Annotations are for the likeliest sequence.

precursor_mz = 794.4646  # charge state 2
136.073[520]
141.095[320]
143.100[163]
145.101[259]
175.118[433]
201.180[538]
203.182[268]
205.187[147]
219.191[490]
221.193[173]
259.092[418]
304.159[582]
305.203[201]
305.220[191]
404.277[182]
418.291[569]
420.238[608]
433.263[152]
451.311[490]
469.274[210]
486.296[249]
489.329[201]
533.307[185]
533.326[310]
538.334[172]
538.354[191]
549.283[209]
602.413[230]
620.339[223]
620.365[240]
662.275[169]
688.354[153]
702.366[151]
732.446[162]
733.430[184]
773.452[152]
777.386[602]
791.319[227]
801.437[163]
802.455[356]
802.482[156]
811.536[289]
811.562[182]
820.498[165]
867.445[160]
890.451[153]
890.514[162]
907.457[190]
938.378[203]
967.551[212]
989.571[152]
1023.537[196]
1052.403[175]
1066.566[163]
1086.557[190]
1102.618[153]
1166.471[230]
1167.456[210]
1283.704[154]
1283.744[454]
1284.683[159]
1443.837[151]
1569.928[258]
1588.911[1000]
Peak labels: 175.12 y1, 420.24 b1, 469.27 y4-NH3, 486.30 y4, 549.28 b2, 777.39 b4, 811.54 y7, 1102.62 b7
Possible peptides:
#1 (+304.21)-DELDIVIPTIR (confidence 99%)
Modified residues: an iTRAQ 8-plex tag on the N-terminus
Molecular formula: C64[13C]7H122N17[15N]O22
Calculated monoisotopic mass: 1586.9186 Da
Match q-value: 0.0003
Neutral mass: 1586.915 Da
Order not shown by the fragments: L3-D4, I5-I7, P8-I10

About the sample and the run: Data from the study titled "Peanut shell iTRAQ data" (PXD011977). Sampled organism(s): Arachis hypogaea. Experimental condition: run type: fraction series; material: shell; extract: high-pH reversed-phase peptide fraction; itraq channels: mixed treatment conditions. The digesting enzyme was trypsin. For these measurements the instrument was TripleTOF 5600.